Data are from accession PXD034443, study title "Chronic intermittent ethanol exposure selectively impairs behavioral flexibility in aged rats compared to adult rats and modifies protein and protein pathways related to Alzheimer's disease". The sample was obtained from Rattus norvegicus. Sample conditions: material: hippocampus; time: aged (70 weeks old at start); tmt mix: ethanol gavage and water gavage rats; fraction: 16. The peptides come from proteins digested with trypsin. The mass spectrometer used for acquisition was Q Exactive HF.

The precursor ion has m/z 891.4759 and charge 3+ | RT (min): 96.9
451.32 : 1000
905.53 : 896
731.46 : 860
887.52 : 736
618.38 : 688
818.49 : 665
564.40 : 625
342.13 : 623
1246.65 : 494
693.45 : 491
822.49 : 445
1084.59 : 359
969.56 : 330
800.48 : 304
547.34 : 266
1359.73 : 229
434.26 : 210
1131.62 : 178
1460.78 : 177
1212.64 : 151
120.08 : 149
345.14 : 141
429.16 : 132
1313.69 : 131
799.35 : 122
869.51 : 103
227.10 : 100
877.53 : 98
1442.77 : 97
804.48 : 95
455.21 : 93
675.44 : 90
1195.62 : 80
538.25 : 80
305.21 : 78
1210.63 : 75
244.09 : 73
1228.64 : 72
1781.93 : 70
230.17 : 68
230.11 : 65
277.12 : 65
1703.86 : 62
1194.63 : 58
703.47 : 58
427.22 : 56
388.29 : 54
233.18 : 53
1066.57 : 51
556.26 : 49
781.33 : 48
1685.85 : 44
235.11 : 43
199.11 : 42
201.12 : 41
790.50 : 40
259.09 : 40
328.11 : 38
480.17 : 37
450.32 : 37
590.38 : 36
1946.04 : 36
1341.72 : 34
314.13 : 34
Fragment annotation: y1 (451.32) | y2 (564.40) | y3 (693.45) | y4 (822.49) | y5 (969.56) | y6 (1084.59) | y7 (1212.64) | y8 (1313.69) | b1 (434.26) | b2 (547.34) | b3 (618.38) | b4 (731.46) | b5 (818.49) | b6 (905.53) | b8 (1131.62) | b9 (1246.65) | b10 (1359.73) | b11 (1460.78) | b13 (1703.86) | y3-18 (675.44) | y4-18 (804.48) | y6-18 (1066.57) | y7-18 (1194.63) | y7-17 (1195.62) | b5-18 (800.48) | b6-18 (887.52) | b9-18 (1228.64) | b10-18 (1341.72) | b11-18 (1442.77) | b13-18 (1685.85) | a3 (590.38) | a4 (703.47) | a5 (790.50) | a6 (877.53) | PE-28 internal (199.11) | LS internal (201.12) | PE internal (227.10) | TQ internal (230.11) | QD internal (244.09) | EE internal (259.09) | FE internal (277.12) | SPE internal (314.13) | PED internal (342.13) | TQD internal (345.14) | SPED internal (429.16) | PEDL internal (455.21) | PEDLT internal (556.26) | F immonium (120.08) | tag ion (305.21)
Best candidate: (tmtpro)-ELALSSPEDLTQDFEELK(tmtpro) [firm]
Modified residues: a TMTpro tag on the N-terminus and a TMTpro tag on K18
Chemical formula: C106[13C]14H192N22[15N]4O41
Precursor mass error: -1.1 ppm
Explained intensity: 93%
Bond coverage: 16 of 17
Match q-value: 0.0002
Stretches of unproven order: P7-E8